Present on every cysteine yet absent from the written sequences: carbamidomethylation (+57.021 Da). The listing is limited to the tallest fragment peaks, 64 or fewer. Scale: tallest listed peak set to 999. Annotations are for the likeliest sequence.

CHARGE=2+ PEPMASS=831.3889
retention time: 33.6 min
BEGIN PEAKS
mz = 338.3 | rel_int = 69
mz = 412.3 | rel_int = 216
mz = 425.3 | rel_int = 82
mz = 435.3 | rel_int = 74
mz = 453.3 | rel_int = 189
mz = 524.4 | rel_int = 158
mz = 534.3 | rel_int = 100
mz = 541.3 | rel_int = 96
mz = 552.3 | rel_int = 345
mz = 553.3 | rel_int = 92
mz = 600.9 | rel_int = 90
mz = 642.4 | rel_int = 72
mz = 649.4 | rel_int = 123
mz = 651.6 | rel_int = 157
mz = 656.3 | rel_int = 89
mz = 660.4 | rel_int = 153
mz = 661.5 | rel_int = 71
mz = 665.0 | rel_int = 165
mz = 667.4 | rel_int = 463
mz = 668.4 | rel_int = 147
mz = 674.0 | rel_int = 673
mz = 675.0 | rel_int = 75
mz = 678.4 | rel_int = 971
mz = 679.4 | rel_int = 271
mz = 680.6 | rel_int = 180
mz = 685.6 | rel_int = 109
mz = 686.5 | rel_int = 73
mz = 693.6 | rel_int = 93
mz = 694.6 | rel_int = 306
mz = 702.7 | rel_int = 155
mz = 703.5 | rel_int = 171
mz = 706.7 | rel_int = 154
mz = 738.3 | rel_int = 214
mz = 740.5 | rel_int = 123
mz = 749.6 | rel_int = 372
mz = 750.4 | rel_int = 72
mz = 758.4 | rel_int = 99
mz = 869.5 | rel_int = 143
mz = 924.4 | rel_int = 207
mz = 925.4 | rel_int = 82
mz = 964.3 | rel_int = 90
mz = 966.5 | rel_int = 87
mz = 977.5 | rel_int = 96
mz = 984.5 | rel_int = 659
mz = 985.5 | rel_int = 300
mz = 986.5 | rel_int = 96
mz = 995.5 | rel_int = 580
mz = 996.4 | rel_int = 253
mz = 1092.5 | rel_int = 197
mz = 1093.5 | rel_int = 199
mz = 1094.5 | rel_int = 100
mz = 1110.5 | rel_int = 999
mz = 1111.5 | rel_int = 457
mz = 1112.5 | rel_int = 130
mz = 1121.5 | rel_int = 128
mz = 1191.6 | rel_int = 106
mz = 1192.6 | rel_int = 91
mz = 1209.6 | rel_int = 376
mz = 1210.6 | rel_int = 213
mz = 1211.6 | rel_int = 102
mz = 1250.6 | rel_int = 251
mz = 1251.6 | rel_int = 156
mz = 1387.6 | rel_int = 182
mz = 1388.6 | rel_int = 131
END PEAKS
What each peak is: 412.3 -> y3 | 425.3 -> a4 | 435.3 -> b4-H2O | 453.3 -> b4 | 524.4 -> a5 | 534.3 -> b5-H2O | 541.3 -> y4 | 552.3 -> b5 | 553.3 -> b5 13C | 649.4 -> b6-H2O | 660.4 -> y5-H2O | 661.5 -> y5-H2O 13C | 667.4 -> b6 | 668.4 -> b6 13C | 674.0 -> y11^2 | 678.4 -> y5 | 679.4 -> y5 13C | 694.6 -> b12^2 | 738.3 -> b7 | 758.4 -> b13^2 | 869.5 -> b8 | 924.4 -> y7 | 925.4 -> y7 13C | 966.5 -> b9-H2O | 977.5 -> y8-H2O | 984.5 -> b9 | 985.5 -> b9 13C | 995.5 -> y8 | 996.4 -> y8 13C | 1092.5 -> y9-H2O | 1093.5 -> y9-NH3 | 1094.5 -> y9-NH3 13C | 1110.5 -> y9 | 1111.5 -> y9 13C | 1121.5 -> b10 | 1191.6 -> y10-H2O | 1209.6 -> y10 | 1210.6 -> y10 13C | 1250.6 -> b11 | 1251.6 -> b11 13C | 1387.6 -> b12 | 1388.6 -> b12 13C
Proposed sequence: LTTHVDAMDHEHQK
Confidence: 0.99
Other possibilities: -
Precursor mass error: +0.3 ppm
Intensity explained: 80%
Source protein: Hemerythrin-like domain-containing protein (B9G79_01835, A0A1Z3N4Q9)
Protein positions: 13-26
Protein's organism: Bdellovibrio bacteriovorus

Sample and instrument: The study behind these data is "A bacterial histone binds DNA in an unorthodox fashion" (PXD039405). Recorded for this sample: organism: Bdellovibrio bacteriovorus; material: cells; extract: sucrose gradient top fraction (soluble cytosolic proteins); method: LTQ Orbitrap Velos, CID, 120 min stepped gradient. The protein sample was treated with trypsin for digestion. How were the ions fragmented? By CID. Low-resolution MS/MS; allow 0.5 m/z on fragment masses.